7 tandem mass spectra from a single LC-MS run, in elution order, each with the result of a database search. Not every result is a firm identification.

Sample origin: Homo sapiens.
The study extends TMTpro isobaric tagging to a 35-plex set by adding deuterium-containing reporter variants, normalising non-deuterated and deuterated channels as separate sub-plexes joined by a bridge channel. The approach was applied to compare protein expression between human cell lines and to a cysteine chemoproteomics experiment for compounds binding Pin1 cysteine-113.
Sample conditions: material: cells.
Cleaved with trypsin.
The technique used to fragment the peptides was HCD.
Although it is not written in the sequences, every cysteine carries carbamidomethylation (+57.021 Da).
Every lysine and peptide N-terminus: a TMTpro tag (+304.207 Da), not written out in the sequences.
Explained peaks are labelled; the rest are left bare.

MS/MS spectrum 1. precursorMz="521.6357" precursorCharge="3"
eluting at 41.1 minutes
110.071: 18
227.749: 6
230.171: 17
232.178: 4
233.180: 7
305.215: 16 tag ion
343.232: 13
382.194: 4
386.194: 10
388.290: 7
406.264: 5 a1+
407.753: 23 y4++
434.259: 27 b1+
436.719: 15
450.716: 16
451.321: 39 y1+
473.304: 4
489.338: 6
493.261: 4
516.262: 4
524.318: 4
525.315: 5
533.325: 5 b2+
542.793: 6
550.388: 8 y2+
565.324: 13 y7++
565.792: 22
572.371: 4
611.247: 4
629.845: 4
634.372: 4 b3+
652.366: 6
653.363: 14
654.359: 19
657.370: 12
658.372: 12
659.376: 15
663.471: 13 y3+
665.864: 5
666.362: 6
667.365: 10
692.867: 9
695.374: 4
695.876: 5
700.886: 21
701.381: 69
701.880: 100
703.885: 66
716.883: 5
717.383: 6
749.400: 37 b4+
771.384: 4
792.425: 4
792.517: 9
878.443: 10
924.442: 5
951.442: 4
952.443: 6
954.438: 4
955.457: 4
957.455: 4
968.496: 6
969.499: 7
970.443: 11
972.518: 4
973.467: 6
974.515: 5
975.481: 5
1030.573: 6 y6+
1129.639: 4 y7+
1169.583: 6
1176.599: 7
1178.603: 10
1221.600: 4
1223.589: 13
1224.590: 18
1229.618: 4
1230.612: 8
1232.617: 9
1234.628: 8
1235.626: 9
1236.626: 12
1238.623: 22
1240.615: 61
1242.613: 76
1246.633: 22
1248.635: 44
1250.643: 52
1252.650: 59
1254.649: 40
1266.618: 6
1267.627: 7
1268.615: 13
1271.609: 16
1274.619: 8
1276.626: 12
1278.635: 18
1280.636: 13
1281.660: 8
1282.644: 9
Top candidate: EVTDEIVK with a sodium ion in place of a proton (+21.982 Da); the site is not settled (about even)

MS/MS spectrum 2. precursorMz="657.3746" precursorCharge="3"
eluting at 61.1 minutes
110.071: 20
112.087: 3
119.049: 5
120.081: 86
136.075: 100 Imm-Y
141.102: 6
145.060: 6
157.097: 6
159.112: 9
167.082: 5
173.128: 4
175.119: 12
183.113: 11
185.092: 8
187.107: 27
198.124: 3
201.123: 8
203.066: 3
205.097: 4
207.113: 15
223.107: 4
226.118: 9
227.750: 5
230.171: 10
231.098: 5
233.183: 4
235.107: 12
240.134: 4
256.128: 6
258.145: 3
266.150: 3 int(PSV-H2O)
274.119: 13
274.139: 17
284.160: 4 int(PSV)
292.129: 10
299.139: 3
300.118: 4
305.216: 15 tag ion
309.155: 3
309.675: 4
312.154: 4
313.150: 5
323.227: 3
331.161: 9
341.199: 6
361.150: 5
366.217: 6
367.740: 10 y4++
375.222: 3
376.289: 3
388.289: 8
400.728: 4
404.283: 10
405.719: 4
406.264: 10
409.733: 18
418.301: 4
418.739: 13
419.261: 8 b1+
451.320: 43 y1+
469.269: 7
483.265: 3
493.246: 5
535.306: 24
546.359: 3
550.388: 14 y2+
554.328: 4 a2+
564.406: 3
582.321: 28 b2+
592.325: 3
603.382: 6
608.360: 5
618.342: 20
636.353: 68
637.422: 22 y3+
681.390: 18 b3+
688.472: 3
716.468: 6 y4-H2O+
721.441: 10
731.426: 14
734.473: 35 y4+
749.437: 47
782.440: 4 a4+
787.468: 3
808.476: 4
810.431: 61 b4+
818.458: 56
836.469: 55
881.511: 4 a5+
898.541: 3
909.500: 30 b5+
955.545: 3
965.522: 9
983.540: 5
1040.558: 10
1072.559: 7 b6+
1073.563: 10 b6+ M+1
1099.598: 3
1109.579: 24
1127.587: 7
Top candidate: NYVEVYYPSVK via the M+1 peak (highly likely)

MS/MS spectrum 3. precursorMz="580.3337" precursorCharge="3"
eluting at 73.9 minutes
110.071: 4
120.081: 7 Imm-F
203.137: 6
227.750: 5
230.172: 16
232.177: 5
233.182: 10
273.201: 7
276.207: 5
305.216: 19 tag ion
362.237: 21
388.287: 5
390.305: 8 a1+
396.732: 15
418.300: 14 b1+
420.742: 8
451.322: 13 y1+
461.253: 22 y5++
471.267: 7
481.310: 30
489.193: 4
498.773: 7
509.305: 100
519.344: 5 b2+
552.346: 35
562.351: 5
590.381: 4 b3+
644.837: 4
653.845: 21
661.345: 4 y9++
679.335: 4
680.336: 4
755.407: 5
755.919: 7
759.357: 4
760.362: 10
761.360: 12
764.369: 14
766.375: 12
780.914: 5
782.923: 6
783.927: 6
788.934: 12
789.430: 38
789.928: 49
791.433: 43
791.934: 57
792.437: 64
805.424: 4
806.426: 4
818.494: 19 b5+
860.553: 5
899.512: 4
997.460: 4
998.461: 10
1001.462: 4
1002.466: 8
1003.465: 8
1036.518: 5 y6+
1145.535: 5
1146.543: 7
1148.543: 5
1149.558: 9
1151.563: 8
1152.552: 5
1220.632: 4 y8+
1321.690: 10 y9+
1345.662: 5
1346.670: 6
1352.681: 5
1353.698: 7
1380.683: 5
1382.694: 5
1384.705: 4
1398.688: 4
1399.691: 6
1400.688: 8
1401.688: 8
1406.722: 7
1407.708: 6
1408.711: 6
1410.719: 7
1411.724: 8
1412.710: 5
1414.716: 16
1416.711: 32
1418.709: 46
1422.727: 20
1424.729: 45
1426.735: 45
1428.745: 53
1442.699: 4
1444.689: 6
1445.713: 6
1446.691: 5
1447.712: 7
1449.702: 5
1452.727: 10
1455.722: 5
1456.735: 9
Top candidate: ITALDEFATK with a sodium ion in place of a proton (+21.982 Da); the site is not settled (less likely)

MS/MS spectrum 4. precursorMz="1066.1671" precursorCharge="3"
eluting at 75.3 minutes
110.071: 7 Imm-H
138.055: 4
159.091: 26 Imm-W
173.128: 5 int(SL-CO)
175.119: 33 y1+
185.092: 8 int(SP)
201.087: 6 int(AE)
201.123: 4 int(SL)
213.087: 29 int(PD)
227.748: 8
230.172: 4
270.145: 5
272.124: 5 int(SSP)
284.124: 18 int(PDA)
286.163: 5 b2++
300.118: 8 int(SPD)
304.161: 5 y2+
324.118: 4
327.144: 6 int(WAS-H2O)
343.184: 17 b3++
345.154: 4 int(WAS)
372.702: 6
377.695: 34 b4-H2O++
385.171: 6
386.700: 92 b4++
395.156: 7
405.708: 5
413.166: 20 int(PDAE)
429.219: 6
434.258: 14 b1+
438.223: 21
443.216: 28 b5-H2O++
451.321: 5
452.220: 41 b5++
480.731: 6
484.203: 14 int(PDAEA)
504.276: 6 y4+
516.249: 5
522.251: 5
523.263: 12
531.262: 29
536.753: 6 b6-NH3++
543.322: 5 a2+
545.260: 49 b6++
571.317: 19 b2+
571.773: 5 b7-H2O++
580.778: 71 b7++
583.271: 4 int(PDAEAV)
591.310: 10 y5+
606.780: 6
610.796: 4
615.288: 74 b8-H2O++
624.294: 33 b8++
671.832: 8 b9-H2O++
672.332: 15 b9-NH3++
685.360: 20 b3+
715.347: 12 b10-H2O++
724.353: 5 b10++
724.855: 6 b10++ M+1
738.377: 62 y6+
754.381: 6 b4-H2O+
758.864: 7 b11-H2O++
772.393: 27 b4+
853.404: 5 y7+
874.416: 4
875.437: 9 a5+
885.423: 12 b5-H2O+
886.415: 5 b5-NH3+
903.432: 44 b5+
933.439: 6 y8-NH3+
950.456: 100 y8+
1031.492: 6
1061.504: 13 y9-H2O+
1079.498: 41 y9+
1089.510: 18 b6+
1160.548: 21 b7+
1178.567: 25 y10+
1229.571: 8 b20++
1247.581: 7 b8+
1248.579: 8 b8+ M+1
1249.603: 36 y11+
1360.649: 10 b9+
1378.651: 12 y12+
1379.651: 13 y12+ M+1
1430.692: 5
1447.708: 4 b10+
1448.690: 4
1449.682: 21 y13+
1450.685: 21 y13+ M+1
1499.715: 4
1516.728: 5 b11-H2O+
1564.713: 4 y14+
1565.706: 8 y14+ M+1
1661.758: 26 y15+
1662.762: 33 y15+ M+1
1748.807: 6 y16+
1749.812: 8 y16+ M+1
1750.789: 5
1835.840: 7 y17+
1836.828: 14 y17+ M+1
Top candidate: EHNSMWASLSSPDAEAVEPDFSSIER via the M+1 peak (almost certain)

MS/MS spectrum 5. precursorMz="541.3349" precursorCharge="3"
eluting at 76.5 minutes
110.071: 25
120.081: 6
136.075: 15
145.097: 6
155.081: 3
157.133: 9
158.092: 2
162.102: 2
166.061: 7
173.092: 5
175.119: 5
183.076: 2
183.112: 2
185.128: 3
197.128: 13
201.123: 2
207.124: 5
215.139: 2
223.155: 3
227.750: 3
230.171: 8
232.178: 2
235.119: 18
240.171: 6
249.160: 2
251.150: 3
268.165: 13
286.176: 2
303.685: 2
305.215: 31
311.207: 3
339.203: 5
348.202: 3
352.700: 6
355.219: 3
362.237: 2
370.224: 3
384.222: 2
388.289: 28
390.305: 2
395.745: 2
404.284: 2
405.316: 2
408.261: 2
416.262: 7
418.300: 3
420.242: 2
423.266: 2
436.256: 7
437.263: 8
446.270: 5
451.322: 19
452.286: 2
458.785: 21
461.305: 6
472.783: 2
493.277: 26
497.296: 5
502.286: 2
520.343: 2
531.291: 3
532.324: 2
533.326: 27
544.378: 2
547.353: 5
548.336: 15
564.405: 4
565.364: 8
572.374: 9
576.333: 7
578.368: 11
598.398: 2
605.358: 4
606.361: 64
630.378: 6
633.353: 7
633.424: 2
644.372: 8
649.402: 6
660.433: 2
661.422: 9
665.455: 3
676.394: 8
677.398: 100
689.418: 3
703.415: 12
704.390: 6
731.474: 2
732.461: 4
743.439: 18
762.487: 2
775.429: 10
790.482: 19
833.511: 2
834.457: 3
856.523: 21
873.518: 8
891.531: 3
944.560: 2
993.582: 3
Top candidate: no confident match

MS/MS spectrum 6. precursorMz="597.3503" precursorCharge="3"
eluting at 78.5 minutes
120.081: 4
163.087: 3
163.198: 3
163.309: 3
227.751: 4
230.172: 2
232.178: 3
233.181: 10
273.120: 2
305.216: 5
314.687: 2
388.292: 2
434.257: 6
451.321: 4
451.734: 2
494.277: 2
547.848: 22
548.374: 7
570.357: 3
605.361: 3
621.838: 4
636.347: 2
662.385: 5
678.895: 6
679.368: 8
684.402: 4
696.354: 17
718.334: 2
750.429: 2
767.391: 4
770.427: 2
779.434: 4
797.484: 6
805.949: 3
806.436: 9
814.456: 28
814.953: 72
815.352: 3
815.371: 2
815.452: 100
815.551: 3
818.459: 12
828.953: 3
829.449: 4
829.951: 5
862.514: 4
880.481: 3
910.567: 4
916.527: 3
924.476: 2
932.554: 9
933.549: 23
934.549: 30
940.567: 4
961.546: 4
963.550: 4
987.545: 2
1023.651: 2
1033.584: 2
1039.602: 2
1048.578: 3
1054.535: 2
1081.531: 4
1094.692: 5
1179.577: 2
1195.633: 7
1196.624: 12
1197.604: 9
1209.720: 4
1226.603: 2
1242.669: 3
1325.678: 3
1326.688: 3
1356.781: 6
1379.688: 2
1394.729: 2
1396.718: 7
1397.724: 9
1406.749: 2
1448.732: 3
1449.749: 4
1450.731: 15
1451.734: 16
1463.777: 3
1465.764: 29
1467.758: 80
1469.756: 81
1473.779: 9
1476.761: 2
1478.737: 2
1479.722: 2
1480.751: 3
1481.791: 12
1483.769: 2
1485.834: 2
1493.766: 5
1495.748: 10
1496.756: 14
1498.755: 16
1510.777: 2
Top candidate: none found

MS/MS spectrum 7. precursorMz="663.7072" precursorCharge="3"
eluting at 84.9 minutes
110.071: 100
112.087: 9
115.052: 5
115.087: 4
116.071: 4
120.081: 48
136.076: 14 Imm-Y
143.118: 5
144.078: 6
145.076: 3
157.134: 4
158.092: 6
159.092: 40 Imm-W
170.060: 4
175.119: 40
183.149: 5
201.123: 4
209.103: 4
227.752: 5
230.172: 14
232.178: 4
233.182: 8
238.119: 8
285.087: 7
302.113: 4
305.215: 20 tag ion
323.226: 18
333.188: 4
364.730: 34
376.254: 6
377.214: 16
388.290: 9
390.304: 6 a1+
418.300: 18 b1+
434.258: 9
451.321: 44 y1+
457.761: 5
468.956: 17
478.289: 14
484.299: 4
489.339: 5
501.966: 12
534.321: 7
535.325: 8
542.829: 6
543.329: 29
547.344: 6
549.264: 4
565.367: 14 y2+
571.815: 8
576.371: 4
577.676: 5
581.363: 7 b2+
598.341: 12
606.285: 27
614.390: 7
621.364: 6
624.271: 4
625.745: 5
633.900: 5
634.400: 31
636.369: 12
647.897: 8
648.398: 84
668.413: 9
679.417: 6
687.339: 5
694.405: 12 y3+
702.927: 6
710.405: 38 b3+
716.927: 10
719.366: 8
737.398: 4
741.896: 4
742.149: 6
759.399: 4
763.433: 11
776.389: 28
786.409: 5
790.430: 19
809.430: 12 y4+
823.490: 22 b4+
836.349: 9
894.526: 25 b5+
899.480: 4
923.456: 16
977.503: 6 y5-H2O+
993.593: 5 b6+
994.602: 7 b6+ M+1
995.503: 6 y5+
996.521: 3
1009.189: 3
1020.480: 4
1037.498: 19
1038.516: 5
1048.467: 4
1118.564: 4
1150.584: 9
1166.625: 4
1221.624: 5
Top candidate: IYELAVWDENK via the M+1 peak (almost certain)